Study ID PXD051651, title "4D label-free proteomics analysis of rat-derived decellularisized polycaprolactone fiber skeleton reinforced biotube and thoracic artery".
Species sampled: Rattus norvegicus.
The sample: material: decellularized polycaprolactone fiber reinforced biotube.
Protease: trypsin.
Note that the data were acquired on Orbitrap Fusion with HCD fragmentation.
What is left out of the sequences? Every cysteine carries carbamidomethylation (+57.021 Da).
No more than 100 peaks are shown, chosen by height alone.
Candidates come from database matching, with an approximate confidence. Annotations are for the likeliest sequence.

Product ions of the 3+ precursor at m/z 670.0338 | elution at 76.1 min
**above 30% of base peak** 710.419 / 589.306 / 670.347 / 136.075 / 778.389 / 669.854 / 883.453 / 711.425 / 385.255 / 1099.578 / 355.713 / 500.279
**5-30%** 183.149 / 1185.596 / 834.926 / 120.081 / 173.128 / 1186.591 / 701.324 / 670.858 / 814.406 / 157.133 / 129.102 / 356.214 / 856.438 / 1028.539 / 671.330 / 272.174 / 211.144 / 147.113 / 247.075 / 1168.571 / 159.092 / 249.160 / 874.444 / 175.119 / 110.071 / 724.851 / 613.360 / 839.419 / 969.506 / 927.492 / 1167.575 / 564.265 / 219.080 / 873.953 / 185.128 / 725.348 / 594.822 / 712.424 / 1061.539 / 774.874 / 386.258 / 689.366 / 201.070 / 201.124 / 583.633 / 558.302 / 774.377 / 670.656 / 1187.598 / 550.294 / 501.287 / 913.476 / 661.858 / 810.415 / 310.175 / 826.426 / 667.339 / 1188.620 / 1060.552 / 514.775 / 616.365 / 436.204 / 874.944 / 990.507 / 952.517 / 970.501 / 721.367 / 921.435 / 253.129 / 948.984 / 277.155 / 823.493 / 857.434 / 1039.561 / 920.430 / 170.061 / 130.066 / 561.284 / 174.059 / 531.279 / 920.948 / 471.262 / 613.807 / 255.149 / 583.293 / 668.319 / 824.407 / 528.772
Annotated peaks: 175.12 y1 +R, 272.17 y2 +P, 385.26 y3 +L, 500.28 y4 +N[Deamidated], 613.36 y5 +L, 710.42 y6 +P, 355.71 y6^2, 823.49 y7 +I, 1039.56 y9 +SE, 277.16 b2 +LY, 856.44 b7, 969.51 b8 +L, 528.77 b9^2 +S, 1185.60 b10 +E, 255.15 y2-17, 839.42 b7-17, 1167.58 b10-18, 1168.57 b10-17, 689.37 b12-18^2, 249.16 a2, 110.07 Imm-H, 136.08 Imm-Y, 356.21 y6^2+i, 386.26 y3+i, 501.29 y4+i, 711.43 y6+i, 712.42 y6+2i, 857.43 b7+i, 970.50 b8+i, 1186.59 b10+i, 1187.60 b10+2i
Peptide matches:
1. LYLSHNQLSEIPLN[Deamidated]LPR - 0.99
Mods: deamidation on N14
Elemental formula: C91H146N24O27
Precursor error: +0.3 ppm
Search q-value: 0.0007
Protein match: Asporin (Aspn, A0A1W2Q6A1)
Protein's organism: Rattus norvegicus
Neutral mass: 2007.080 Da
Order not fixed by the main ion series: L1-Y2, L3-Q7